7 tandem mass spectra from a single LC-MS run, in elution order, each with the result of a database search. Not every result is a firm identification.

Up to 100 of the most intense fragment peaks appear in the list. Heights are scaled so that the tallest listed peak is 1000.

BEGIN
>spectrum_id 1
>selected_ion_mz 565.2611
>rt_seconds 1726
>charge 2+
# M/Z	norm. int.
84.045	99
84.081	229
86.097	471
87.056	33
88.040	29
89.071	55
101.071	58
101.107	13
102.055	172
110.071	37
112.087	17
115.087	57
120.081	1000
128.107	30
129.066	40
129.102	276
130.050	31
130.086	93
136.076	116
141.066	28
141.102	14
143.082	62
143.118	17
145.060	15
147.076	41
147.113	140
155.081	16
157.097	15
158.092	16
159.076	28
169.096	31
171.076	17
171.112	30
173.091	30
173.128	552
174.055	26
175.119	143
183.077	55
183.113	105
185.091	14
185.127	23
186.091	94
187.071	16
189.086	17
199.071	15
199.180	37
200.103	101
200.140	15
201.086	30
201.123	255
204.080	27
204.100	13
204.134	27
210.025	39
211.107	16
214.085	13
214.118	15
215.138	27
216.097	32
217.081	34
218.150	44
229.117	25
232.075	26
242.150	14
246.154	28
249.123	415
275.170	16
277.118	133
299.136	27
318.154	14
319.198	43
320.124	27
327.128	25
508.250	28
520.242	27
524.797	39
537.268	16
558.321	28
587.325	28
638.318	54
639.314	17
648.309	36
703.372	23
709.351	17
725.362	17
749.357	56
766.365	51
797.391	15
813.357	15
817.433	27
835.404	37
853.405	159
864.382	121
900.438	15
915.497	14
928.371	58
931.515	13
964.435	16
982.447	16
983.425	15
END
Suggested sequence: none found

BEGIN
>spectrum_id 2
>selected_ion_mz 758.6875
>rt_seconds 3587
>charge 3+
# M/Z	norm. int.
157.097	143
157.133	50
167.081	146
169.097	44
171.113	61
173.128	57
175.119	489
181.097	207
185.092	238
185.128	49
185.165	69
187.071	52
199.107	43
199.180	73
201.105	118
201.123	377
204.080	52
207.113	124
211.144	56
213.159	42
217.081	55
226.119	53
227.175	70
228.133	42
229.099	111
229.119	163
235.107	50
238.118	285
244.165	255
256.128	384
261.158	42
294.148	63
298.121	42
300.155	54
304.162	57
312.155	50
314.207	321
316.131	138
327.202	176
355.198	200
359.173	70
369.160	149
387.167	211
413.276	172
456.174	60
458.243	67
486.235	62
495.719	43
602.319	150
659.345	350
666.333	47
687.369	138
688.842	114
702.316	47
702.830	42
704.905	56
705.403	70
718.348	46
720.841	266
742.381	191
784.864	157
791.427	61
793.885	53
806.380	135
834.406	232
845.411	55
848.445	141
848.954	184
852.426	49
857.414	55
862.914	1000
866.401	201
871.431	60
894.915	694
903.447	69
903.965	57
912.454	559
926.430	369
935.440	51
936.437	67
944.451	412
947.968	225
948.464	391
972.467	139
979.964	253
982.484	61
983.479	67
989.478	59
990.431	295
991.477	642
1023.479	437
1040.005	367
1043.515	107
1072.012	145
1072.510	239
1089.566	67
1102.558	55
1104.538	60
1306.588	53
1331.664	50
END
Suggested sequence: MPSAVGYQPTLATEM(ox)GGLQER plus a sodium ion in place of a proton (+21.982 Da), site not determined
P(correct): 0.90
Fragment annotation: 862.914 (y16-CH4SO++), 894.915 (y16++), 991.477 (y19-CH4SO++), 175.119 (y1+), 1023.479 (y19++), 944.451 (y17++), 948.464 (y18-CH4SO++ 13C), 256.128 (int(PSA)), 1040.005 (y20-CH4SO++), 659.345 (y6+), 238.118 (int(PSA-H2O)), 720.841 (y13++), 979.964 (y18++), 1072.510 (y20++ 13C), 834.406 (y15-CH4SO++), 947.968 (y18-CH4SO++), 387.167 (b4+), 866.401 (y15++), 355.198 (int(PSAV)), 742.381 (y7-CH4SO+), 784.864 (y14++), 602.319 (y5+), 369.160 (b4-H2O+), 1072.012 (y20++), 316.131 (b3+), 806.380 (y7+), 201.105 (a2+), 688.842 (y13-CH4SO++), 229.099 (b2+), 359.173 (a4+), 458.243 (a5+), 486.235 (b5+), 304.162 (y2+), 935.440 (y17-H2O++), 298.121 (b3-H2O+), 228.133 (int(AVG))

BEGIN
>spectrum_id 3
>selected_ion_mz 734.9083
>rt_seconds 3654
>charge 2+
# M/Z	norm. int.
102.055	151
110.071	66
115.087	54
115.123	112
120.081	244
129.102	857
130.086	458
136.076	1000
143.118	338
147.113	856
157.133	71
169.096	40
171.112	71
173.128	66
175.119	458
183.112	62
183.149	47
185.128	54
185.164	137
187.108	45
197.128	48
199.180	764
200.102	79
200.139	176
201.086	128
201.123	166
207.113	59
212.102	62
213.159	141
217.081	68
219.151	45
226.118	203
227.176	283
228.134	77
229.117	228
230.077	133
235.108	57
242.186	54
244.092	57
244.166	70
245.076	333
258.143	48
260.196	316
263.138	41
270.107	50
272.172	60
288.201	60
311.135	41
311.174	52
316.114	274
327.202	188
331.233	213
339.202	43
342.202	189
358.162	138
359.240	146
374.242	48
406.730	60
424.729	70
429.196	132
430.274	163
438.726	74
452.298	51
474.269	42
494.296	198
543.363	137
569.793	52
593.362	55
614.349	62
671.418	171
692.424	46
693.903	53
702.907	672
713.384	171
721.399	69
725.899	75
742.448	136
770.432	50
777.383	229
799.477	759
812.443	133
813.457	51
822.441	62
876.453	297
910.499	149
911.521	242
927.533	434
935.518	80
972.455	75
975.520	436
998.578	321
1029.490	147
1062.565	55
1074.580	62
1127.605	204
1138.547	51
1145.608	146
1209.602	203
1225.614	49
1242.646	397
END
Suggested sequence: none found

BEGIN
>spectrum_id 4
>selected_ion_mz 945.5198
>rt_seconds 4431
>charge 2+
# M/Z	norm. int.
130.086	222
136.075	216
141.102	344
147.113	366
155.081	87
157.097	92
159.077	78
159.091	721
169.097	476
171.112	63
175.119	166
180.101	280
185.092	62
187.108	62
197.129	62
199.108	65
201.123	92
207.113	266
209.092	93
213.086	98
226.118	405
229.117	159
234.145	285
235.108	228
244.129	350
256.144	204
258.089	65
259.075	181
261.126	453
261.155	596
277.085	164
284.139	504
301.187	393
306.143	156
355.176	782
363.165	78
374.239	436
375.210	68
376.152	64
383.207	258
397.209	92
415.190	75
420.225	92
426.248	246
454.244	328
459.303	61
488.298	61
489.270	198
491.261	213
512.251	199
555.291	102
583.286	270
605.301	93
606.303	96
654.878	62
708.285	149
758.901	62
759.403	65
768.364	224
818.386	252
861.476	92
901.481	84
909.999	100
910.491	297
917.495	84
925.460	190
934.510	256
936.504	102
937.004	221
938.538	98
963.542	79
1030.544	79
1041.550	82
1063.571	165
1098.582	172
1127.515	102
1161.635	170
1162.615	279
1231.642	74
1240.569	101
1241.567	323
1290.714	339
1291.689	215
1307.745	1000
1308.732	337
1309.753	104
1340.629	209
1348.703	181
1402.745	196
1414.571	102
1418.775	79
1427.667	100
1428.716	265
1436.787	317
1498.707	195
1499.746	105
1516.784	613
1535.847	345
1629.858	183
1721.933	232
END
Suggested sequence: APWVEPLR(me)GPNGLDLNK
P(correct): 0.85
Elemental formula: C86H136N24O24
Intensity explained: 53%
Order not fixed by the main ion series: P6-R8, G9-N11, G12-L13
Fragment annotation: 1307.745 (y12+), 355.176 (b3+), 159.091 (imm(W)), 1516.784 (b14+), 261.155 (y2+), 284.139 (int(PW)), 169.097 (b2+), 374.239 (y3+), 147.113 (y1+), 244.129 (y2-NH3+), 1535.847 (y14+), 141.102 (a2+), 1290.714 (y12-NH3+), 454.244 (b4+), 1436.787 (y13+), 583.286 (b5+), 383.207 (int(PWV)), 426.248 (a4+), 1721.933 (y15+), 130.086 (y1-NH3+), 937.004 (p-NH3++), 256.144 (int(PW-CO)), 512.251 (int(PWVE)), 489.270 (y4+), 1629.858 (b15+), 229.117 (int(VE)), 1499.746 (b14-NH3+), 936.504 (p-H2O++), 555.291 (a5+), 909.999 (y16++), 861.476 (y15++), 201.123 (int(VE-CO)), 155.081 (int(GP)), 901.481 (y16-NH3++), 1418.775 (y13-H2O+), 963.542 (b8+), 1231.642 (b11+), 759.403 (b14++ 13C), 171.112 (int(GL)), 758.901 (b14++)

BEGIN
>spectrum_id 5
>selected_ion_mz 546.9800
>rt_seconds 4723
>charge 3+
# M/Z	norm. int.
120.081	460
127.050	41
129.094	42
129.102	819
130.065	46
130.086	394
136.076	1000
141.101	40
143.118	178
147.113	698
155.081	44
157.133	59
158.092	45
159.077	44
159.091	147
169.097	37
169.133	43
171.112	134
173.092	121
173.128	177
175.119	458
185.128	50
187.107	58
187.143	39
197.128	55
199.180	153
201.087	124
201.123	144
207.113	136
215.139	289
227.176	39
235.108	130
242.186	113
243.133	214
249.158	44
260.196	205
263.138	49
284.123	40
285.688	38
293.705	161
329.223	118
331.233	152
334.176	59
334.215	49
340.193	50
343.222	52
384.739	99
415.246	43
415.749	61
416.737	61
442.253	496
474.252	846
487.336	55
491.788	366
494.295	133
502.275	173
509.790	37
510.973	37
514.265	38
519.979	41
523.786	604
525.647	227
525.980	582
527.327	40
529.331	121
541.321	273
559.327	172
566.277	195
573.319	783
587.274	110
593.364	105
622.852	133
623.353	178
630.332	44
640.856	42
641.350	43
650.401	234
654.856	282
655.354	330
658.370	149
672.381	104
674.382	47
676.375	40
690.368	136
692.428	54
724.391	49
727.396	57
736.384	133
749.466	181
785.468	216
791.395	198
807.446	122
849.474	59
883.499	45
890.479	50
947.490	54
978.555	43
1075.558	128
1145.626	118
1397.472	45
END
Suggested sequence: RK(me2)TVTAM(ox)DVVYALK
P(correct): 0.70
Runners-up: R(me2)KTVTAM(ox)DVVYALK (0.20)
Fragment annotation, taking the likeliest candidate: 136.076 (imm(Y)), 474.252 (b8++), 129.102 (y1-H2O+), 573.319 (b10++), 147.113 (y1+), 523.786 (b9++), 130.086 (y1-NH3+), 655.354 (b11++ 13C), 654.856 (b11++), 525.647 (p-CH4SO+++), 260.196 (y2+), 331.233 (y3+), 690.368 (b12++), 494.295 (y4+), 1145.626 (b10+), 242.186 (y2-H2O+), 593.364 (y5+), 416.737 (b7++), 334.176 (int(VYA)), 692.428 (y6+), 947.490 (b8+), 343.222 (b6++), 334.215 (b6-H2O++), 883.499 (b8-CH4SO+)

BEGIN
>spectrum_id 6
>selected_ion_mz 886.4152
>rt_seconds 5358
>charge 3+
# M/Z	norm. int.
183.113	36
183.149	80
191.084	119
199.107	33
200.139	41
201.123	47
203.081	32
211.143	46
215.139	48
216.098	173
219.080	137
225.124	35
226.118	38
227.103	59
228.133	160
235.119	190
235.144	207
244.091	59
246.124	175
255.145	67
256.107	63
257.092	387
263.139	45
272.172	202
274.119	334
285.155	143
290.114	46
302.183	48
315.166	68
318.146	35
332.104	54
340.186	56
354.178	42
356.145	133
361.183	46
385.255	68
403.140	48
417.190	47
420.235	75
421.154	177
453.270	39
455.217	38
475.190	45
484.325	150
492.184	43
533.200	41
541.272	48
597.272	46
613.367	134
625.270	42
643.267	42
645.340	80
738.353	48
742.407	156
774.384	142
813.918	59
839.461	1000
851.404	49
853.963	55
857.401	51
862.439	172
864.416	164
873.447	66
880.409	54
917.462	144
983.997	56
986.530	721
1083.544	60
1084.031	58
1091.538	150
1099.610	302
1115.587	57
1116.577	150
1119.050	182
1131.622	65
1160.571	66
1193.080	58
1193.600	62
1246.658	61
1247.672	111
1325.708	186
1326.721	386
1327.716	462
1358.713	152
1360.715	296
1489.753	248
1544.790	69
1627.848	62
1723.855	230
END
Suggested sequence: AW(ox)M(ox)AAQDQPHENFIFPEEVLPR
P(correct): 0.40
Fragment annotation: 839.461 (y7+), 986.530 (y8+), 274.119 (b2+), 1099.610 (y9+), 1360.715 (y11+), 1489.753 (y12+), 1723.855 (y14+), 272.172 (y2+), 235.119 (int(PH)), 1119.050 (y19++), 421.154 (b3+), 246.124 (a2+), 216.098 (int(QD-CO)), 862.439 (y14++), 742.407 (y6+), 484.325 (y4+), 917.462 (y15-H2O++), 219.080 (int(M(ox)A)), 613.367 (y5+), 356.145 (int(PEE)), 191.084 (int(M(ox)A-CO)), 183.149 (int(LP-CO)), 420.235 (y7++), 385.255 (y3+), 255.145 (y2-NH3+), 256.107 (b2-H2O+), 1083.544 (y18++), 227.103 (int(PE)), 244.091 (int(QD)), 813.918 (y13++), 983.997 (y16++), 880.409 (p-H2O+++), 403.140 (b3-H2O+), 738.353 (int(PHENFI)), 290.114 (int(M(ox)AA)), 211.143 (int(LP)), 492.184 (b4+), 625.270 (int(PHENF)), 226.118 (int(QP)), 199.107 (int(PE-CO))

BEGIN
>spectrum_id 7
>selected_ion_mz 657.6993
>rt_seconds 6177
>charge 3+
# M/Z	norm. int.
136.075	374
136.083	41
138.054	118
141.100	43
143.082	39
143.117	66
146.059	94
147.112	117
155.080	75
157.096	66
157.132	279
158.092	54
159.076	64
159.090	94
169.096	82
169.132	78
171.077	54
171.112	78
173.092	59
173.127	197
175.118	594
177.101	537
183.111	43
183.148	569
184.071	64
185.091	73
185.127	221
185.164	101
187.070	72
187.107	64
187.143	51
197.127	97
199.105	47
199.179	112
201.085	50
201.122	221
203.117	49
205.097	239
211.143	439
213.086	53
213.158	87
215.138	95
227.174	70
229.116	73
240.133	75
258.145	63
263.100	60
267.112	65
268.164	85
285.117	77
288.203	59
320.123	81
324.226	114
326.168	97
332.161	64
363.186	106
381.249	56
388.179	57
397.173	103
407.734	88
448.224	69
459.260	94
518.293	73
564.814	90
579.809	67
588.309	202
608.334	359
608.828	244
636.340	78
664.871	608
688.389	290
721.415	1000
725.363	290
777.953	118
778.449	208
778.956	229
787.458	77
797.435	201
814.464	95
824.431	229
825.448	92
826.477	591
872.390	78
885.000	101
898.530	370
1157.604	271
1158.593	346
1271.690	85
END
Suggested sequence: GFDPLLLSNTVPLRW(ox)AR
P(correct): 0.70
Fragment annotation: 721.415 (y12++), 664.871 (y11++), 175.118 (y1+), 826.477 (y14++), 177.101 (a2+), 608.334 (y10++), 1157.604 (b11+), 205.097 (b2+), 778.956 (y13++ 13C2), 778.449 (y13++ 13C), 797.435 (y6-NH3+), 777.953 (y13++), 324.226 (int(PLL)), 326.168 (int(DPL)), 814.464 (y6+), 159.090 (imm(W)), 825.448 (b8-H2O+), 564.814 (y9++), 407.734 (y6++), 320.123 (b3+), 448.224 (y3+), 158.092 (y1-NH3+)

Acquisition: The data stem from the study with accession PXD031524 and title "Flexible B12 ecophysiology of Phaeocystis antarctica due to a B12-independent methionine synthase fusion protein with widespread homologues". Sample from Phaeocystis antarctica. The study examines how the Antarctic haptophyte Phaeocystis antarctica responds to a matrix of iron and vitamin B12 conditions, testing whether it requires B12. Cultures were analysed by label-free shotgun proteomics with proteogenomics, which detected a B12-independent methionine synthase fusion protein (MetE-fusion). The peptides come from proteins digested with trypsin. The instrument in this experiment was Q Exactive.